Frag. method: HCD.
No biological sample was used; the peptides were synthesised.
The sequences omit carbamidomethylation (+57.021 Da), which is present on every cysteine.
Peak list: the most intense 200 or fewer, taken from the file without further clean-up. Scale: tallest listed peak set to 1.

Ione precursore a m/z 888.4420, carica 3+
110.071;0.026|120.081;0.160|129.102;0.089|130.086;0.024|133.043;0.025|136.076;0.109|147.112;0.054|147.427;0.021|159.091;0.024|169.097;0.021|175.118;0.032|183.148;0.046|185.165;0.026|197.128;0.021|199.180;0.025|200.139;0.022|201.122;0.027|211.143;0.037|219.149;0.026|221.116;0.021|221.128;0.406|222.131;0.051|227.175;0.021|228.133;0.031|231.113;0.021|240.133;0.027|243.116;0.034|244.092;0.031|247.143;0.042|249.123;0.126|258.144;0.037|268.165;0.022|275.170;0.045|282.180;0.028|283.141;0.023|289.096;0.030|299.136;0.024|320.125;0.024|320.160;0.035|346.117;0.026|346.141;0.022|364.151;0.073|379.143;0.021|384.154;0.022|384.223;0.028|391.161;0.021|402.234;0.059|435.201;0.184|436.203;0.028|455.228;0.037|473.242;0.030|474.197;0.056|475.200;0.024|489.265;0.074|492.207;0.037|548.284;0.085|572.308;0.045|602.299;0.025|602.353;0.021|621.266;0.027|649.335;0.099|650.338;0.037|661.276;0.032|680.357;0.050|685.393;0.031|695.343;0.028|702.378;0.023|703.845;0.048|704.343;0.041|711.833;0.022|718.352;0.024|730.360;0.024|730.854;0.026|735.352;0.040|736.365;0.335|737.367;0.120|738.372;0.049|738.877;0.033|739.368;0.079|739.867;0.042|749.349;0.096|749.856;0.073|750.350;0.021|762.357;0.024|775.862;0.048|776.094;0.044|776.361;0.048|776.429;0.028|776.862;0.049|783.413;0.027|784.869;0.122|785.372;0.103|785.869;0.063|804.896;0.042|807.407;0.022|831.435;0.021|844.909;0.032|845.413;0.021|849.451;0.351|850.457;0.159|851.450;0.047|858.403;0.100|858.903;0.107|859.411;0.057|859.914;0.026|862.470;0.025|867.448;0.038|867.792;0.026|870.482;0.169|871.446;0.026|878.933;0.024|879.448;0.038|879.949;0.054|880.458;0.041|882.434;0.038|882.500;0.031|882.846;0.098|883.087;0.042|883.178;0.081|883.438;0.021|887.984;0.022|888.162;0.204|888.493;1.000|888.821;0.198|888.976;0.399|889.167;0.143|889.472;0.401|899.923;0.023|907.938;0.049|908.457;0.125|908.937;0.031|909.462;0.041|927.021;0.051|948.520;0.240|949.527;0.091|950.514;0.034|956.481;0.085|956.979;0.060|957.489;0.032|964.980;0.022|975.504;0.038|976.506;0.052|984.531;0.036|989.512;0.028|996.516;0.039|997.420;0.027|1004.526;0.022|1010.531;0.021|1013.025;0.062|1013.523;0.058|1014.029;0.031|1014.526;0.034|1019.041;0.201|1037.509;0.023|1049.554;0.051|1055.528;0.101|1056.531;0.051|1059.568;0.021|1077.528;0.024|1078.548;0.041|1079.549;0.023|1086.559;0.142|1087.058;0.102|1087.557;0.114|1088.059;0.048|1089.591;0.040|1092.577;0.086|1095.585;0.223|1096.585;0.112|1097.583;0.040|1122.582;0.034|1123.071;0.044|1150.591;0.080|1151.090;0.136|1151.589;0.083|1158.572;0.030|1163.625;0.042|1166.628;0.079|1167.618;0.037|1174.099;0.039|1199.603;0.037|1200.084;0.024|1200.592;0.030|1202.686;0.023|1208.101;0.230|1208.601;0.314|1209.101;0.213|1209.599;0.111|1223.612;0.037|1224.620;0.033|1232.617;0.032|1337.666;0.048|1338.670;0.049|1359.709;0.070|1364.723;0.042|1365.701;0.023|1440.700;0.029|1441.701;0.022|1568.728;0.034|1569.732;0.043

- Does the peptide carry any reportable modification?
  Modifications to report: none.

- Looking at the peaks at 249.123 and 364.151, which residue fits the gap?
  Measured gap 115.028 versus residue mass 115.027: a match to aspartate (D).

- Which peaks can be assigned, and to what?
  120.081 = imm. F | 129.102 = y1-18 | 130.086 = y1-17 | 133.043 = imm. C(cam) | 147.112 = y1 | 169.097 = int. PA | 201.122 = int. LS | 219.149 = int. FV-28 | 221.128 = a2 | 222.131 = a2 M+1 | 231.113 = b2-18 | 244.092 = int. DGA | 247.143 = int. FV | 249.123 = b2 | 258.144 = y2-17 | 275.170 = y2 | 283.141 = int. PAN | 289.096 = int. CQ | 320.125 = int. FDG | 346.117 = int. ANC | 346.141 = b3-18 | 364.151 = b3 | 379.143 = int. CAF | 391.161 = int. FDGA | 435.201 = y3 | 436.203 = y3 M+1 | 474.197 = b5-18 | 475.200 = b5-18 M+1 | 492.207 = b5 | 548.284 = y4 | 621.266 = b6-18 | 649.335 = y5 | 650.338 = y5 M+1 | 661.276 = int. PANCAF | 718.352 = y6-18 | 736.365 = y6 | 737.367 = y6 M+1 | 738.372 = y6 M+2 | 749.349 = b13^2+ | 749.856 = b13^2+ M+1 | 750.350 = b13^2+ M+2 | 775.862 = b14-18^2+ | 776.361 = b14-18^2+ M+1 | 776.862 = b14-18^2+ M+2 | 784.869 = b14^2+ | 785.372 = b14^2+ M+1 | 785.869 = b14^2+ M+2 | 804.896 = y14^2+ | 831.435 = y7-18 | 849.451 = y7 | 850.457 = y7 M+1 | 858.403 = b15^2+ | 858.903 = b15^2+ M+1 | 859.411 = b15^2+ M+2 | 859.914 = b15^2+ M+3 | 882.434 = p-18^3+ | 907.938 = b16^2+ | 908.457 = b8 | 909.462 = b8 M+1 | 948.520 = y8 | 949.527 = y8 M+1 | 956.481 = y16^2+ | 956.979 = y16^2+ M+1 | 957.489 = y16^2+ M+2 | 1013.025 = y17^2+ | 1013.523 = y17^2+ M+1 | 1014.029 = y17^2+ M+2 | 1014.526 = y17^2+ M+3 | 1037.509 = b9-18 | 1055.528 = b9 | 1056.531 = b9 M+1 | 1078.548 = y9-17 | 1079.549 = y9-17 M+1 | 1086.559 = y18^2+ | 1087.058 = y18^2+ M+1 | 1087.557 = y18^2+ M+2 | 1088.059 = y18^2+ M+3 | 1095.585 = y9 | 1096.585 = y9 M+1 | 1097.583 = y9 M+2 | 1150.591 = y20^2+ | 1151.090 = y20^2+ M+1 | 1151.589 = y20^2+ M+2 | 1166.628 = y10 | 1208.101 = y21^2+ | 1208.601 = y21^2+ M+1 | 1209.101 = y21^2+ M+2 | 1209.599 = y21^2+ M+3 | 1223.612 = b11 | 1224.620 = b11 M+1 | 1337.666 = b12 | 1338.670 = b12 M+1 | 1440.700 = y12 | 1441.701 = y12 M+1 | 1568.728 = b14 | 1569.732 = b14 M+1

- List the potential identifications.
  TFDGAFLRFPANCAFVLSTICQK
Probability: 99%

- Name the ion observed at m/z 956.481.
  The m/z 956.481 peak is y16^2+, meaning the last 16 residues (RFPANCAFVLSTICQK), charge 2+.

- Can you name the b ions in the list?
  b2, b3, b5, b8, b9, b11, b12, b13, b14, b15 and b16.